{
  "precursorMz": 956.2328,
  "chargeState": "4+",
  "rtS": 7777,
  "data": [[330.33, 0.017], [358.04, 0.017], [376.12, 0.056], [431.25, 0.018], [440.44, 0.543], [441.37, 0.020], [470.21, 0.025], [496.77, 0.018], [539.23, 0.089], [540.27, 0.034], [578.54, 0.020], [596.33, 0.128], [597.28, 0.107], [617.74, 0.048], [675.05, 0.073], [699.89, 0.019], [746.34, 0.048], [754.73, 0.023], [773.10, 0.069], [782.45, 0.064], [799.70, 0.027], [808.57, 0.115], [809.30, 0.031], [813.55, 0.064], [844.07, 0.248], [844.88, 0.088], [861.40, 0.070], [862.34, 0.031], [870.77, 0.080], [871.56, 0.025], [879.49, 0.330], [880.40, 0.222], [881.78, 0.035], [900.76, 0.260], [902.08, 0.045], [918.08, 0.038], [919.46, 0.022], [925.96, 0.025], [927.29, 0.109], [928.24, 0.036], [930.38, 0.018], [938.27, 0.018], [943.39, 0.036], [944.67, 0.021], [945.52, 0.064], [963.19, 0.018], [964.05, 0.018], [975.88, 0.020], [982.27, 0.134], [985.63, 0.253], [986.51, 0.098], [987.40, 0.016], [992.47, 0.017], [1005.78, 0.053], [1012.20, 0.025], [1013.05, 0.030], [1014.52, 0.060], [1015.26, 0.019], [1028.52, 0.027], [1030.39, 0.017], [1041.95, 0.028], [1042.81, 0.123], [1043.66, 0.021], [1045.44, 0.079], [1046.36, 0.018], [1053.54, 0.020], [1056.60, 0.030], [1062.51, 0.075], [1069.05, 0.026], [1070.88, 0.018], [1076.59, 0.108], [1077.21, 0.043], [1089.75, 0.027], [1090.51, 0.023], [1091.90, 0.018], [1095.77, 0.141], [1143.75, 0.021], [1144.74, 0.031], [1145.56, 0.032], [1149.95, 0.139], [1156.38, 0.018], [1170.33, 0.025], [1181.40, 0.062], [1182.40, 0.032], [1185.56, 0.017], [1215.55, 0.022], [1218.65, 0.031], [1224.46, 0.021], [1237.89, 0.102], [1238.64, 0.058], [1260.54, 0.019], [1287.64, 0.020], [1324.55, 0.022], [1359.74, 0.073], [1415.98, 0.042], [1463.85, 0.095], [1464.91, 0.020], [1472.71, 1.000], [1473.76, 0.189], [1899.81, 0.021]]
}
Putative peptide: (+229.16)-QPNC(+57.02)DDPETEEAALVAIDYINQNLPWGYK(+229.16)
ID confidence: 0.99
Runners-up: none
Formula: C164[13C]8H259N39[15N]2O55S
Monoisotopic mass: 3820.8660 Da
Error: +9.4 ppm
Matched intensity: 39%
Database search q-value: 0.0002
Fragment ions: y1 = 376.12 | y2 = 539.23 | y3 = 596.33 | y4 = 782.45 | y5 = 879.49 | y5^2 = 440.44 | y9^2 = 675.05 | y12^2 = 870.77 | y13^2 = 927.29 | y15^2 = 1012.20 | b7 = 1056.60 | b12^2 = 808.57 | b14^2 = 900.76 | b16^2 = 985.63 | b17^2 = 1041.95 | b20^2 = 1237.89 | b13^2 or b5 = 844.07 | y2 iso1 = 540.27 | y5 iso1 = 880.40

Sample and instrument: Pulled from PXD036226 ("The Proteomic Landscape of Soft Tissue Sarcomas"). The sample is from Homo sapiens. Conditions of this sample: material: formalin-fixed paraffin-embedded tumour tissue; clinical group: soft tissue sarcoma; mixed: 10 sarcoma patient samples plus pooled reference; fraction: high-pH fraction 05. The digesting enzyme was trypsin. Note that the data were acquired on Orbitrap Fusion Lumos with CID fragmentation. Fragment masses are of low resolution, good to about 0.5 m/z.